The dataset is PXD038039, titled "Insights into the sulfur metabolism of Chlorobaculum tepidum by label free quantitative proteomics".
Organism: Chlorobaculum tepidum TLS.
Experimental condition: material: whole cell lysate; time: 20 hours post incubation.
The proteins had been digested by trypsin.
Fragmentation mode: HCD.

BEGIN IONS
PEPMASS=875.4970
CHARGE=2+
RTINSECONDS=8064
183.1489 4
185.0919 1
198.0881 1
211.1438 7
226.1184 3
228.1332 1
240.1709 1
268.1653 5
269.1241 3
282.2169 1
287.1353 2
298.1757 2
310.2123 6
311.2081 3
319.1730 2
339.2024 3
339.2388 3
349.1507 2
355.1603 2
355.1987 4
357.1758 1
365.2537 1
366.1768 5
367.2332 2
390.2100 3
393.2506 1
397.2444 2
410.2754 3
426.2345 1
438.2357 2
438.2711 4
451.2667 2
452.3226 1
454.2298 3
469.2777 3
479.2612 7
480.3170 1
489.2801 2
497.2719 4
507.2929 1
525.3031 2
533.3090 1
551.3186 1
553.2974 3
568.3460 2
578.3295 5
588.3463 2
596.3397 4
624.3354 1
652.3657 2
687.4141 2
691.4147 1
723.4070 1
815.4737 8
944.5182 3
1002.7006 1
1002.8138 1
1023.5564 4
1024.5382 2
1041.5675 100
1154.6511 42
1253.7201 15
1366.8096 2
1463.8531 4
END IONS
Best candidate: SAAGPLVIPEGAVVVAGSR [99%]
Formula: C77H132N22O24
Monoisotopic mass: 1748.9785 Da
Share of listed intensity explained: 84%
Backbone bonds with an ion: 12 of 18
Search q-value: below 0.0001
Protein match: 2,3,4,5-tetrahydropyridine-2,6-dicarboxylate N-succinyltransferase (dapD, Q8KAA7)
Residues: 230-248
Organism: Chlorobaculum tepidum
Annotated peaks:
ion	m/z
int. PL-CO	183.1489
int. PL	211.1438
int. AGP	226.1184
int. GAV	228.1332
int. GPL	268.1653
b4-H2O	269.1241
b4	287.1353
int. PLV	310.2123
y3	319.1730
int. AGPL	339.2024
int. PEGA	355.1603
int. EGAV	357.1758
b5-H2O	366.1768
int. GPLV	367.2332
y4	390.2100
int. PEGAV	454.2298
a6	469.2777
b6-H2O	479.2612
y5	489.2801
b6	497.2719
int. PEGAVV	553.2974
a7	568.3460
b7-H2O	578.3295
y6	588.3463
b7	596.3397
y7	687.4141
b8-H2O	691.4147
y9	815.4737
y10	944.5182
y11-H2O	1023.5564
y11-NH3	1024.5382
y11	1041.5675
y12	1154.6511
y13	1253.7201
y14	1366.8096
y15	1463.8531